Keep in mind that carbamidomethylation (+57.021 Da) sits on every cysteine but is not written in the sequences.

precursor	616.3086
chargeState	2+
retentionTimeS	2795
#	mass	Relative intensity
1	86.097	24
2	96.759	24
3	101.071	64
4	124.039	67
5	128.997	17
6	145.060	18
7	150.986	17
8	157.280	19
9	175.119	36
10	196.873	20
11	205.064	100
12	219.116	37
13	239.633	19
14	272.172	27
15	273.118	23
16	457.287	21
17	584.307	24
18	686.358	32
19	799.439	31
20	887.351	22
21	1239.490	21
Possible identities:
* GM(ox)VELNDGKPR, confident, 99%
Modified residues: oxidation on M2; Error: -0.0 ppm; Intensity explained: 45%; Observed mass: 1230.603 Da; Stretches of unproven order: G1-M2, V3-E4, N6-D7, G8-K9
Annotated peaks:
immonium L/I	86.10
y1	175.12
b2	205.06
y2	272.17
y4	457.29
p-CH4SO++	584.31
y6	686.36
y7	799.44

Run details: Taxonomy: Trichoplax sp. H2. The sample: material: whole animals. Digestion protease: trypsin. MS2 spectra: HCD, acquired on Q Exactive.